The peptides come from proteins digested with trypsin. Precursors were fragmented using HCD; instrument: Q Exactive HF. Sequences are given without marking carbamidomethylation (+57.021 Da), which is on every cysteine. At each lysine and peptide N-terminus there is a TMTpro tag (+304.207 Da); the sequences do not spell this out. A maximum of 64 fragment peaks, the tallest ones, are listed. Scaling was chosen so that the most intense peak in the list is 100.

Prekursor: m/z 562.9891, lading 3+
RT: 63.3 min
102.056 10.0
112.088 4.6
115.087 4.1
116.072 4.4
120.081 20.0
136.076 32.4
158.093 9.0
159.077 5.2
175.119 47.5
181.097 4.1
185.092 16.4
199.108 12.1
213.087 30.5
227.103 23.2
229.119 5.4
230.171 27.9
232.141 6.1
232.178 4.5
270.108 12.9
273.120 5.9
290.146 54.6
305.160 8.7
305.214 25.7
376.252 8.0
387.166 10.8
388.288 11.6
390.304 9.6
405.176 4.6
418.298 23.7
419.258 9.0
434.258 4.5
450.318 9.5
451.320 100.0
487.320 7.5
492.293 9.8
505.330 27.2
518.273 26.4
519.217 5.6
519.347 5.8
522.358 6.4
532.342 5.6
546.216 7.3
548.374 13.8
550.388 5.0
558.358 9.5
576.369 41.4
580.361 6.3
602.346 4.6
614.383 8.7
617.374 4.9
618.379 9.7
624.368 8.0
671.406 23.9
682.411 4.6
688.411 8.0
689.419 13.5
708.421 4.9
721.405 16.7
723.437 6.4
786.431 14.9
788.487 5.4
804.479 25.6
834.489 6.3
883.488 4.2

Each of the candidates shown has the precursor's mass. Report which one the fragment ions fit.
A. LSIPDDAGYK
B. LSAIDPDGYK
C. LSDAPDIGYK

B, which is LSAIDPDGYK.

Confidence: 0.99
Peak labels: 451.320 = y1; 576.369 = b3; 136.076 = imm Y; 505.330 = b2; 305.214 = intact tag; 804.479 = b5; 671.406 = y3; 418.298 = b1; 786.431 = y4; 548.374 = a3; 270.108 = internal PDG; 390.304 = a1; 558.358 = b3-18; 614.383 = y2; 487.320 = b2-18; 883.488 = y5